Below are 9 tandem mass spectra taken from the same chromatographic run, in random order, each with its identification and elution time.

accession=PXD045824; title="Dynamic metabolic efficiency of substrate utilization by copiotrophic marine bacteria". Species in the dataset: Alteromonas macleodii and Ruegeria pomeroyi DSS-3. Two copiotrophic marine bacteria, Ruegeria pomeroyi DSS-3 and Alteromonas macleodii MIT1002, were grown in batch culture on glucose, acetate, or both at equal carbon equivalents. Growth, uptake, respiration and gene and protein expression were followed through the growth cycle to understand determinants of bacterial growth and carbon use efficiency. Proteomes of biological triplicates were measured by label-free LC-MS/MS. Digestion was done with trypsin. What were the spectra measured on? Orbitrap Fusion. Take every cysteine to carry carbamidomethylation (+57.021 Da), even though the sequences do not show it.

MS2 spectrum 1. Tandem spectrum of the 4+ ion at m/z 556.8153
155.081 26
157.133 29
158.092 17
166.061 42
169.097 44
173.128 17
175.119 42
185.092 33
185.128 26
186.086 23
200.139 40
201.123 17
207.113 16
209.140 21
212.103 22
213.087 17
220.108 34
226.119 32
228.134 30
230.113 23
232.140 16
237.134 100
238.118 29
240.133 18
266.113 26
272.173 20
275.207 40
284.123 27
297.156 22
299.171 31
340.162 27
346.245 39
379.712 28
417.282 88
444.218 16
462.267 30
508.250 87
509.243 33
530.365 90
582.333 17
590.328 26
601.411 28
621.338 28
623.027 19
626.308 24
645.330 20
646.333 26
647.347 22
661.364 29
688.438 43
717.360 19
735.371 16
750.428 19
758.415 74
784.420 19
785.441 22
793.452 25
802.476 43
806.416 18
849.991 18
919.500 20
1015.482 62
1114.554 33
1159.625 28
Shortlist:
1. QTAGPALNALKDEINSALAAKK (confidence 0.99)
Peak assignments:
  155.081 internal-GP
  157.133 internal-AL-CO
  158.092 internal-NA-CO
  169.097 internal-PA
  185.128 internal-AL
  186.086 internal-NA
  200.139 internal-AK
  212.103 b2-H2O+
  213.087 b2-NH3+
  226.119 internal-AGP
  228.134 internal-LN
  230.113 b2+
  275.207 y2+
  284.123 b3-NH3+
  297.156 internal-AGPA
  299.171 internal-ALN
  340.162 b4-H2O+
  346.245 y3+
  417.282 y4+
  508.250 b6-H2O+
  530.365 y5+
  621.338 b7-H2O+
  623.027 y18+++
  646.333 b13-H2O++
  688.438 y7+
  793.452 y15++
  802.476 y8+
  806.416 b9-H2O+
  849.991 y16++
  919.500 b10-H2O+
  1159.625 y11+
Recorded at 110.2 min

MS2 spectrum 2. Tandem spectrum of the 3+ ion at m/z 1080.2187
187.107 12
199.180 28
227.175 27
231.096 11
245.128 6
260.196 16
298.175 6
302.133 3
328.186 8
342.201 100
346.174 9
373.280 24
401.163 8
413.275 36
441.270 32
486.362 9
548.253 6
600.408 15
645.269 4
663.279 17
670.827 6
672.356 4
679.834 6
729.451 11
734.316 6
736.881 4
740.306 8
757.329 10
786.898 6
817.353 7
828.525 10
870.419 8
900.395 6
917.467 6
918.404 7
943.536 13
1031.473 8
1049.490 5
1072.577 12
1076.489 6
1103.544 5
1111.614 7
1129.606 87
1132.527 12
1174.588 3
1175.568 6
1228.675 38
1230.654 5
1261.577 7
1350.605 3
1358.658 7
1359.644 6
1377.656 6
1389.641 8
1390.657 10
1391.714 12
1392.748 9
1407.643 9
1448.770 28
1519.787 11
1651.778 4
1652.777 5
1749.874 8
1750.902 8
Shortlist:
1. ILDVPFTMADATTLTEAGYVGEDVENIILK (confidence 0.99)
Peak assignments:
  199.180 a2+
  227.175 b2+
  231.096 internal-TE
  245.128 internal-PF
  260.196 y2+
  302.133 internal-TEA
  328.186 internal-LDV
  342.201 b3+
  346.174 internal-PFT
  373.280 y3+
  401.163 internal-VGED
  413.275 a4+
  441.270 b4+
  486.362 y4+
  548.253 internal-PFTMA
  600.408 y5+
  663.279 internal-PFTMAD
  729.451 y6+
  828.525 y7+
  917.467 b8+
  943.536 y8+
  1072.577 y9+
  1103.544 b10+
  1111.614 y10-H2O+
  1129.606 y10+
  1174.588 b11+
  1228.675 y11+
  1358.658 b13-H2O+
  1391.714 y12+
  1448.770 y13+
  1519.787 y14+
  1749.874 y16+
Recorded at 148.8 min

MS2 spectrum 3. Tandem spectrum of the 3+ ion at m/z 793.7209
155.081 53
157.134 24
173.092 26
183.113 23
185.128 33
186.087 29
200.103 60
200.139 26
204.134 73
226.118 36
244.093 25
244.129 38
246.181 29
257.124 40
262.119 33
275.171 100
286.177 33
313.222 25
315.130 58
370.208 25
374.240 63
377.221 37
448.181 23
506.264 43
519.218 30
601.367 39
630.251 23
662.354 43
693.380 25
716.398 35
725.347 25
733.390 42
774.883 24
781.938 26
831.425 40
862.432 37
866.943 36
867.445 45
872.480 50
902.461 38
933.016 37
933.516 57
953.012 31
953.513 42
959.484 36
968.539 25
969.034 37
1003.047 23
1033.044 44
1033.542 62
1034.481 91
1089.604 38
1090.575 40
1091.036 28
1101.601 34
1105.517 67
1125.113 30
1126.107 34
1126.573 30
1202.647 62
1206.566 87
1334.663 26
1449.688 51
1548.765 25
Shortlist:
1. GAADFNAALVDKTAGDEAGVEMVK (confidence 0.99)
Peak assignments:
  200.103 b3+
  244.093 internal-AGD
  246.181 y2+
  257.124 internal-NAA
  315.130 b4+
  370.208 internal-NAAL
  377.221 y3+
  448.181 internal-ADFN
  506.264 y4+
  630.251 b7-NH3+
  662.354 y6+
  725.347 y14++
  733.390 y7+
  774.883 y15++
  831.425 y16++
  862.432 y8+
  866.943 y17++
  867.445 y17++ 13C
  902.461 y18++
  959.484 y19++
  1034.481 y10+
  1105.517 y11+
  1206.566 y12+
  1334.663 y13+
  1449.688 y14+
  1548.765 y15+
Likely co-fragmented peptide: KAIEAPLRQIAENAGVDGAVVAGK (3+), giving b2+ 200.139, y2+ 204.134, y3+ 275.171, b3+ 313.222, y4+ 374.240, y7+ 601.367, y8+ 716.398, y10+ 872.480
Recorded at 91.5 min

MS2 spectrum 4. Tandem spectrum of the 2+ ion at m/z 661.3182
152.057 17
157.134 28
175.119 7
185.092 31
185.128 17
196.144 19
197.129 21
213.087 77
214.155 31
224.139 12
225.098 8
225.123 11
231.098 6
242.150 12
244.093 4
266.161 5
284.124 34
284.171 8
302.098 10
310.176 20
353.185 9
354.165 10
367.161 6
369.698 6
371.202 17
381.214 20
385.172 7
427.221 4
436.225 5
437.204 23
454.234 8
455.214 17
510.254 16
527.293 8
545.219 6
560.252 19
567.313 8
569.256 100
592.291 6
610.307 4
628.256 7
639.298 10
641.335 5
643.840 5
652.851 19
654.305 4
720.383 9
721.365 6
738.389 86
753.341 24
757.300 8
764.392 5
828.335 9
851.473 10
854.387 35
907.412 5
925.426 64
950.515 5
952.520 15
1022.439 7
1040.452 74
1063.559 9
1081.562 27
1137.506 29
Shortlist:
1. LAPDATNEEAYK (confidence 0.99)
Peak assignments:
  157.134 a2+
  185.092 internal-PD-CO
  185.128 b2+
  213.087 internal-PD
  244.093 internal-NE
  284.124 internal-APD
  310.176 y2+
  381.214 y3+
  385.172 internal-PDAT
  510.254 y4+
  560.252 y10-H2O++
  569.256 y10++
  628.256 internal-PDATNE
  639.298 y5+
  753.341 y6+
  854.387 y7+
  907.412 y8-H2O+
  925.426 y8+
  1022.439 y9-H2O+
  1040.452 y9+
  1137.506 y10+
Likely co-fragmented peptide: QIETLPNGVSHK (2+), giving b2+ 242.150, y2+ 284.171, y3+ 371.202, y5+ 527.293, y6+ 641.335, y7+ 738.389, y8+ 851.473, y9+ 952.520, y10+ 1081.562
Recorded at 47.6 min

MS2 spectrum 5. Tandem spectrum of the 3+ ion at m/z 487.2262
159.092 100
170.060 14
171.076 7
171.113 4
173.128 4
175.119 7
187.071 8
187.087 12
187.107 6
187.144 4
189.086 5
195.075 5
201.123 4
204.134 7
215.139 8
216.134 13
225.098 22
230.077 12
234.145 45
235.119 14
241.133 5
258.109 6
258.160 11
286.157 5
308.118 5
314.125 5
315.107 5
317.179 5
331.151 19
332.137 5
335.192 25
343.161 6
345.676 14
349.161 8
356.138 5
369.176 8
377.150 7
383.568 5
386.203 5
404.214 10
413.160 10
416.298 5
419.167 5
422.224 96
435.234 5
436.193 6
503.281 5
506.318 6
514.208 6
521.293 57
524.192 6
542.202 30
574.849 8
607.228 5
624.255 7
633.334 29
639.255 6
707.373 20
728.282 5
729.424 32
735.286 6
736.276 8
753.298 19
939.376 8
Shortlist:
1. NPHSMGEWVSTSK (confidence 0.99)
Peak assignments:
  171.076 internal-ST-H2O
  187.071 internal-GE
  187.107 internal-VS
  189.086 internal-ST
  195.075 b2-NH3+
  216.134 y2-H2O+
  225.098 internal-HS
  234.145 y2+
  235.119 internal-PH
  258.160 internal-WV-CO
  286.157 internal-WV
  317.179 y3-H2O+
  331.151 b3-H2O+
  332.137 b3-NH3+
  335.192 y3+
  345.676 y6-NH3++
  349.161 b3+
  356.138 internal-HSM
  377.150 b7++
  404.214 y4-H2O+
  413.160 internal-HSMG
  419.167 b4-NH3+
  422.224 y4+
  436.193 b4+
  503.281 y5-H2O+
  521.293 y5+
  607.228 b6-NH3+
  624.255 b6+
  639.255 internal-PHSMGE
  707.373 y6+
  735.286 b7-H2O+
  736.276 b7-NH3+
  753.298 b7+
  939.376 b8+
Recorded at 55.4 min

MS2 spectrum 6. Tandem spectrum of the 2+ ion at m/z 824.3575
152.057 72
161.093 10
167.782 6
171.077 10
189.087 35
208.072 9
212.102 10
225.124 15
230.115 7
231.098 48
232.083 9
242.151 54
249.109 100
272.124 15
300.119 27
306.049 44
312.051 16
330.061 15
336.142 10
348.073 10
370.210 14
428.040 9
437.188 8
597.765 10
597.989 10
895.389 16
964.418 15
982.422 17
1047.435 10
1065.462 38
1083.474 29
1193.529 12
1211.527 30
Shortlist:
1. LQQASHDDSTQTSTE (confidence 0.99)
Peak assignments:
  161.093 internal-ST-CO
  171.077 internal-ST-H2O
  189.087 internal-ST
  212.102 internal-TQ-H2O
  225.124 b2-NH3+
  230.115 internal-TQ
  231.098 y2-H2O+
  242.151 b2+
  249.109 y2+
  336.142 y3+
  370.210 b3+
  437.188 y4+
  895.389 b8+
  964.418 b9-H2O+
  982.422 b9+
  1065.462 b10-H2O+
  1083.474 b10+
  1193.529 b11-H2O+
  1211.527 b11+
Recorded at 29.6 min

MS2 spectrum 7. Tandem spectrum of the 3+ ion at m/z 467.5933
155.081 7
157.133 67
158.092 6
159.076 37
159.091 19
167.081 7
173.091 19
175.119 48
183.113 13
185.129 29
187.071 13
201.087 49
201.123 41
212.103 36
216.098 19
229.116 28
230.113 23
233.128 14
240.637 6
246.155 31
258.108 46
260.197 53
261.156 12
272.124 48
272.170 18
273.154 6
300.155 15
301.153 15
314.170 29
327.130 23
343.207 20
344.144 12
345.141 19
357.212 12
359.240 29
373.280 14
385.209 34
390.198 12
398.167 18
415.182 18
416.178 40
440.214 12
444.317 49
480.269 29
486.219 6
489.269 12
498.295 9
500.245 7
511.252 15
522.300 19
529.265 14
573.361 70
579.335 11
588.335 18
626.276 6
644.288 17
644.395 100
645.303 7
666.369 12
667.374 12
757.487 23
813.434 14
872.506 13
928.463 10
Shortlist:
1. ASAADLDLAEALLK (confidence 0.99)
Peak assignments:
  159.076 b2+
  212.103 b3-H2O+
  230.113 b3+
  258.108 internal-AAD
  260.197 y2+
  272.124 internal-AEA
  273.154 a4+
  300.155 internal-ADL
  301.153 b4+
  314.170 internal-LAE
  344.144 internal-DLD
  345.141 internal-SAAD
  373.280 y3+
  385.209 internal-LAEA
  398.167 b5-H2O+
  415.182 internal-ADLD
  416.178 b5+
  444.317 y4+
  511.252 b6-H2O+
  529.265 b6+
  573.361 y5+
  626.276 b7-H2O+
  644.288 b7+
  644.395 y6+
  757.487 y7+
  872.506 y8+
Recorded at 116.8 min

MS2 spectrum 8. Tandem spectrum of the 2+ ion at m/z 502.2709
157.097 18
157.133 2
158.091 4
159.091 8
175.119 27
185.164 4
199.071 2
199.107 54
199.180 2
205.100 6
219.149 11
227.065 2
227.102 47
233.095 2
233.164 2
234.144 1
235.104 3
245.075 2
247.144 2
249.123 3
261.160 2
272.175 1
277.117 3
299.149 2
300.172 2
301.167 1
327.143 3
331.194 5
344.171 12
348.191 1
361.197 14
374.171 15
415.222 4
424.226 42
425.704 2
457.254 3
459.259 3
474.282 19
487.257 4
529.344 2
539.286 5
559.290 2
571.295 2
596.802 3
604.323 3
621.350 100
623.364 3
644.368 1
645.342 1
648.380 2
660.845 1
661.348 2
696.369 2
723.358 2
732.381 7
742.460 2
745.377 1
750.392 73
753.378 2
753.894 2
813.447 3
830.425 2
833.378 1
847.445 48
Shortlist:
1. GVPEFLWR (confidence 0.99)
Peak assignments:
  157.097 b2+
  158.091 y1-NH3+
  159.091 immonium W
  175.119 y1+
  199.107 internal-PE-CO
  227.102 internal-PE
  233.164 internal-FL-CO
  249.123 internal-EF-CO
  261.160 internal-FL
  272.175 internal-LW-CO
  277.117 internal-EF
  300.172 internal-LW
  344.171 y2-NH3+
  361.197 y2+
  374.171 internal-PEF
  415.222 y6-H2O++
  424.226 y6++
  457.254 y3-NH3+
  474.282 y3+
  487.257 internal-PEFL
  604.323 y4-NH3+
  621.350 y4+
  732.381 y5-H2O+
  750.392 y5+
  830.425 y6-NH3+
  847.445 y6+
Recorded at 101.9 min

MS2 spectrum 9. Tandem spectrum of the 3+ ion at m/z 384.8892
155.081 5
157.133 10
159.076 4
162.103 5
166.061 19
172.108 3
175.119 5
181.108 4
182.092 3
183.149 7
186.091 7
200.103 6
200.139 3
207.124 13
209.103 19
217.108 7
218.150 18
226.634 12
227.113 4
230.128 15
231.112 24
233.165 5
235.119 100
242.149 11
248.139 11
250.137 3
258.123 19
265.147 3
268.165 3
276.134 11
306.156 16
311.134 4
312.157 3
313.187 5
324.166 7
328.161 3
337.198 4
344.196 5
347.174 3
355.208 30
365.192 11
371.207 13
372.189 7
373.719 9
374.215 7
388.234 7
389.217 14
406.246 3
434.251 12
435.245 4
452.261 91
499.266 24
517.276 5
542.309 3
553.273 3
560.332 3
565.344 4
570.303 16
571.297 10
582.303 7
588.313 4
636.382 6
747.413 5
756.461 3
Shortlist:
1. QFIQAIPHAK (confidence 0.99)
Peak assignments:
  172.108 internal-QA-CO
  181.108 internal-HA-CO
  200.103 internal-QA
  200.139 y2-H2O+
  207.124 internal-PH-CO
  209.103 internal-HA
  218.150 y2+
  226.634 y4++
  235.119 internal-PH
  242.149 internal-IQ
  248.139 a2+
  258.123 b2-H2O+
  276.134 b2+
  306.156 internal-PHA
  313.187 internal-IQA
  337.198 y3-H2O+
  355.208 y3+
  371.207 b3-H2O+
  372.189 b3-NH3+
  374.215 y7-NH3++
  389.217 b3+
  434.251 y4-H2O+
  452.261 y4+
  499.266 b4-H2O+
  517.276 b4+
  565.344 y5+
  570.303 b5-H2O+
  588.313 b5+
  636.382 y6+
  747.413 y7-NH3+
Recorded at 59.1 min